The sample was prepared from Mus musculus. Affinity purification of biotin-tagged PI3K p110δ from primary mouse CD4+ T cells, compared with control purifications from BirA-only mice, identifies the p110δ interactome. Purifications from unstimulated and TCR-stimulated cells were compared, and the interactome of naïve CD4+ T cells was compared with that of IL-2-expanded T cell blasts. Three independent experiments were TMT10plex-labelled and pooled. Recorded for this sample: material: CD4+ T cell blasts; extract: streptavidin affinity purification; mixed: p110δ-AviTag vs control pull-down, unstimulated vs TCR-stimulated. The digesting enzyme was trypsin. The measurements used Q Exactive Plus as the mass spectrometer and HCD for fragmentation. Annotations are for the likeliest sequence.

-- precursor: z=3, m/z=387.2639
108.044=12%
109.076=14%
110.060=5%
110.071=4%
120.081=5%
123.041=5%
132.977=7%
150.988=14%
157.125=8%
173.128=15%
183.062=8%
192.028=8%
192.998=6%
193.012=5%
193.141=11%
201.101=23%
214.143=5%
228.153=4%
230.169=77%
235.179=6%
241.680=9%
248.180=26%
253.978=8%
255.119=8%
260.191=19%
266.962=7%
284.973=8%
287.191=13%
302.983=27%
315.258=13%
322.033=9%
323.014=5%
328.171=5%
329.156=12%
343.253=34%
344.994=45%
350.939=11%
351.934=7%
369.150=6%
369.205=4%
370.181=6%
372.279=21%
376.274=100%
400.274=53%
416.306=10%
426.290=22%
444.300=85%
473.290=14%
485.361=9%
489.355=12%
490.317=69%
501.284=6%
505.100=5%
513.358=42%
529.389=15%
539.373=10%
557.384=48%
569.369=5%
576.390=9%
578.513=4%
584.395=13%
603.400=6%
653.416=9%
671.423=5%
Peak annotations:
376.274 y1
230.169 cleaved tag
400.274 b2
513.358 b3
372.279 a2
584.395 b4
287.191 b1
489.355 y2
576.390 y3
653.416 b5-H2O
485.361 a3
671.423 b5
What it could be:
- [+229.1629]-GLLASIK[+229.1629] | 98%
Calculated monoisotopic mass: 1158.7742 Da
Mass error: -3.7 ppm
Matched intensity: 33%
Cleavages seen: 6 of 6
From protein: Poly(A) RNA polymerase, mitochondrial (Mtpap, Q9D0D3)
Location: 559-565
Taxon: Mus musculus
Order not fixed by the main ion series: none